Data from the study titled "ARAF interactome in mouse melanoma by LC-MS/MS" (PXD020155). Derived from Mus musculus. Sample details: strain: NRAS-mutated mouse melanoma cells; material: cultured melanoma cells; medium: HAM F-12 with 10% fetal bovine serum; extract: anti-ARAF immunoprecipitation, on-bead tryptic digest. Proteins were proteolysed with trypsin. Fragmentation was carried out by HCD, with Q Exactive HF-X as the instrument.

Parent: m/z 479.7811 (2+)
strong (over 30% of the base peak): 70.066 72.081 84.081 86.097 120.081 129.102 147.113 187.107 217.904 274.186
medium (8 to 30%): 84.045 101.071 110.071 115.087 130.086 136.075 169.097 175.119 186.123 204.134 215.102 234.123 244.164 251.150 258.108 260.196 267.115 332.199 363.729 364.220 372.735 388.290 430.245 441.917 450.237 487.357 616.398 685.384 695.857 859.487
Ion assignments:
ion	m/z
y(1) +K	147.113
y(2) +L	260.196
y(3) +K	388.290
y(4) +V	487.357
y(5) +E	616.398
y(6)²⁺ +Q	372.735
y(7) +D	859.487
y(7)²⁺	430.245
b(2) +VD	215.102
y(1)-H2O	129.102
y(1)-NH3	130.086
y(6)-H2O²⁺	363.729
y(6)-NH3²⁺	364.220
a(2)	187.107
V immonium	72.081
E-H2O immonium	84.045
K-NH3 immonium	84.081
L/I immonium	86.097
Q immonium	101.071
Assignment: VDQEVKLK (high, 99%)
Modified residues: none; Molecular formula: C42H75N11O14; Theoretical neutral mass: 957.5495 Da; Precursor mass error: -1.9 ppm; Explained intensity: 56%; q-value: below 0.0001; Source protein: Proteasome activator complex subunit 3 (Psme3, P61290); Species: Mus musculus; Measured neutral mass: 957.548 Da; Order taken from the database: none